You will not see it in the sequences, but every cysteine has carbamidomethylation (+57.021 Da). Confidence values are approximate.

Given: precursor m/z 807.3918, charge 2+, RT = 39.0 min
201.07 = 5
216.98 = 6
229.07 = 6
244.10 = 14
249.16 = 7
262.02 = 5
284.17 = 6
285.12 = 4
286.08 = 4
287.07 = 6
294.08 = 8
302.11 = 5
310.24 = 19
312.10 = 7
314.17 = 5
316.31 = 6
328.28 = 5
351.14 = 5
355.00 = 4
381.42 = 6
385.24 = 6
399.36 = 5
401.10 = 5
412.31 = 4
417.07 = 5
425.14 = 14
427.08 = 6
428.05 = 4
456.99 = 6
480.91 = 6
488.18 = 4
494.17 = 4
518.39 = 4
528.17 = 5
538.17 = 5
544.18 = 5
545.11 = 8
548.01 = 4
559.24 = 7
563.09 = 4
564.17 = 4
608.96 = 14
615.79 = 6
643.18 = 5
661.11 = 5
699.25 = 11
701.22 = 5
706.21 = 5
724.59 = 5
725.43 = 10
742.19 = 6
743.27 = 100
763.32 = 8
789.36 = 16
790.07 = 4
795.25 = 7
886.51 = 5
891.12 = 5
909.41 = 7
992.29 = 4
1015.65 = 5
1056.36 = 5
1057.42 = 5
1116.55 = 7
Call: ESLDIM[+15.9949]NGTVIDYK
Assignment confidence: almost certain
Other candidates: none
Error: +2.2 ppm | Explained intensity: 38% | Backbone bonds with an ion: 7 of 13
Matched peaks: 216.98 = b2, 302.11 = a3, 310.24 = y2, 312.10 = b3-H2O, 417.07 = a4, 425.14 = y3, 427.08 = b4-H2O, 538.17 = y4, 699.25 = y12²⁺, 743.27 = y13²⁺, 909.41 = y8, 1056.36 = y9

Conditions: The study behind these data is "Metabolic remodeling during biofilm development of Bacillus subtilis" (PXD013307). The origin of the sample is Bacillus subtilis subsp. subtilis NCIB 3610 = ATCC 6051 = DSM 10. Protein cleavage by trypsin. Which fragmentation method? HCD. Fragment m/z values are accurate only to about 0.5.